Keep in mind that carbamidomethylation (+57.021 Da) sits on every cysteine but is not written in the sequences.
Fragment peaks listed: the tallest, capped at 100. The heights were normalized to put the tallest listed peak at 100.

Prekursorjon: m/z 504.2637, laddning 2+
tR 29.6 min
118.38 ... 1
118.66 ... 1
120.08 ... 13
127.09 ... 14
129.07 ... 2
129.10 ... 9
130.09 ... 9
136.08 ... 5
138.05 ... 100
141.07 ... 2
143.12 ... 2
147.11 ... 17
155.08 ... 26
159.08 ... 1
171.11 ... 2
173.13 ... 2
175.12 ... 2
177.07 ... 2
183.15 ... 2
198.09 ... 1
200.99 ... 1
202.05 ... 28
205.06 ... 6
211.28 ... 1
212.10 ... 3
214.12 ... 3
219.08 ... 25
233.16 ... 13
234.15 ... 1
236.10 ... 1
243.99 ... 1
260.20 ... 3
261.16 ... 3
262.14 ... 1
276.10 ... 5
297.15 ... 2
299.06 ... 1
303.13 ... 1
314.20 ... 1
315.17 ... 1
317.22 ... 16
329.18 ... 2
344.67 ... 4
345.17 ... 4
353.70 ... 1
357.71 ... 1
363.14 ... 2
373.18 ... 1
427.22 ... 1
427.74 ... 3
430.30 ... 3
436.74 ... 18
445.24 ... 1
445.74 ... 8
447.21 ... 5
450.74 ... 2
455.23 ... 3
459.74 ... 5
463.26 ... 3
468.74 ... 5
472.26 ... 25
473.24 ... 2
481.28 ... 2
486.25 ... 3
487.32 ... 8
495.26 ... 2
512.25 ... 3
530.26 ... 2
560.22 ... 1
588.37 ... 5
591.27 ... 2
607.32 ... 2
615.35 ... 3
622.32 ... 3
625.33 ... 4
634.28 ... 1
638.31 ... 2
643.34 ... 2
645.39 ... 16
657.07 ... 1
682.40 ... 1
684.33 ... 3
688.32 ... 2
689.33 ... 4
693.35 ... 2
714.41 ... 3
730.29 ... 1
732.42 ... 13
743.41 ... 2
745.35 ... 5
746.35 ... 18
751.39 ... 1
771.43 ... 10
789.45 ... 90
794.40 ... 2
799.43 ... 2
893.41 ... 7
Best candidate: AM(+15.99)GSGTGLGLK (99%)
Theoretical neutral mass: 1006.5117 Da; Precursor mass error: +1.1 ppm; Explained intensity: 49%; Cleavages seen: 10 of 10; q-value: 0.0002; Precursor neutral mass: 1006.513 Da
Ions assigned:
| m/z | ion |
|---|---|
| 147.11 | y1 |
| 260.20 | y2 |
| 317.22 | y3 |
| 430.30 | y4 |
| 487.32 | y5 |
| 588.37 | y6 |
| 645.39 | y7 |
| 732.42 | y8 |
| 789.45 | y9 |
| 468.74 | y10 2+ |
| 219.08 | b2 |
| 276.10 | b3 |
| 363.14 | b4 |
| 129.10 | y1-H2O |
| 130.09 | y1-NH3 |
| 314.20 | y7-H2O 2+ |
| 714.41 | y8-H2O |
| 357.71 | y8-H2O 2+ |
| 771.43 | y9-H2O |
| 436.74 | y10-CH4SO 2+ |
| 459.74 | y10-H2O 2+ |
| 155.08 | b2-CH4SO |
| 212.10 | b3-CH4SO |
| 684.33 | b9-CH4SO |
| 472.26 | p-CH4SO 2+ |
| 495.26 | p-H2O 2+ |
| 329.18 | internal-GTGL |

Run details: The sample derives from Marchantia polymorpha. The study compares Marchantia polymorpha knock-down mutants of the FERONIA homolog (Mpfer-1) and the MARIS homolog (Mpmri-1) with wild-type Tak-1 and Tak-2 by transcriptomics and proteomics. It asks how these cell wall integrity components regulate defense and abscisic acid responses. Recorded for this sample: run type: fraction series; material: thallus with rhizoids; pooled conditions: Tak-1, Tak-2, Mpfer-1, Mpmri-1; extract: strong cation exchange fractionation; fraction: SCX fraction 5. For digestion, trypsin was used. Instrument: Q Exactive Plus; fragmentation: HCD.